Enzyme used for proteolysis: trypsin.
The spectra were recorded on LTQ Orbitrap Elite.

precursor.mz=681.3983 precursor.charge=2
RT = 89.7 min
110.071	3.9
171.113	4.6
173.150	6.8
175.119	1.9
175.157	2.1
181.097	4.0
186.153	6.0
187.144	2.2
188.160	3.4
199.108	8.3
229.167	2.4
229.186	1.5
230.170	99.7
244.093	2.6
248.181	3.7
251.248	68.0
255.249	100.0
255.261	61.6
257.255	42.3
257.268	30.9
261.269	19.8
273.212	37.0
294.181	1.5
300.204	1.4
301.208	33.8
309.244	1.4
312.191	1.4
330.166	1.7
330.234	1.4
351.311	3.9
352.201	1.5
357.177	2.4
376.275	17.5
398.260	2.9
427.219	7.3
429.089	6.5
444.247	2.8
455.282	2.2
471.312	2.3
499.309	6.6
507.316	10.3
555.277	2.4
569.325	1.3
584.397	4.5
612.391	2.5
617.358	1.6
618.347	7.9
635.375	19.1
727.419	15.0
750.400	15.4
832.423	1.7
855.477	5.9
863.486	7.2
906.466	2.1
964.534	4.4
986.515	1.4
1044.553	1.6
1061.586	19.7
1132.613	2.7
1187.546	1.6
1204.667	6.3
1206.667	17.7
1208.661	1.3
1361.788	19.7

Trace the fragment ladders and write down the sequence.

Taking the precursor at m/z 681.3983 with its charge of 2+, we get a neutral mass of 1360.782 Da.

From the C-terminus, the y series, with water plus one proton (19.018) as its origin:
y1 376.275: +357.257 = K(+229.16)
y2 507.316: +131.041 = M
y3 635.375: +128.059 = Q
y4 750.400: +115.025 = D
y5 863.486: +113.086 = L/I
y6 964.534: +101.048 = T
y7 1061.586: +97.052 = P
Gap between the last y ion and the whole peptide (MH+): 300.20 = A with the terminal +229.16

Reading the b ions from the N-terminus, with a proton (1.007) as the start:
b1 301.208: +300.201 = A with the terminal +229.16
b2 398.260: +97.052 = P
b3 499.309: +101.049 = T
b4 612.391: +113.082 = L/I
b5 727.419: +115.028 = D
b6 855.477: +128.058 = Q
b7 986.515: +131.038 = M
Delta mass, final b ion to full peptide (MH+ minus water): 357.26 = K(+229.16)

Matched to [+229.1629]-APTIDQMK[+229.1629], 1360.779 Da calc. Caveat: nothing in these steps tells L from I.

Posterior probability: 99%
Peak annotations:
376.28: y1
507.32: y2
635.38: y3
750.40: y4
863.49: y5
964.53: y6
1061.59: y7
301.21: b1
398.26: b2
499.31: b3
612.39: b4
727.42: b5
855.48: b6
986.52: b7
618.35: y3-NH3
1044.55: y7-NH3
273.21: a1
471.31: a3
584.40: a4
1361.79: precursor
294.18: int. PTI-H2O
312.19: int. PTI
330.17: int. TID
357.18: int. IDQ
427.22: int. PTID
555.28: int. PTIDQ
230.17: tag ion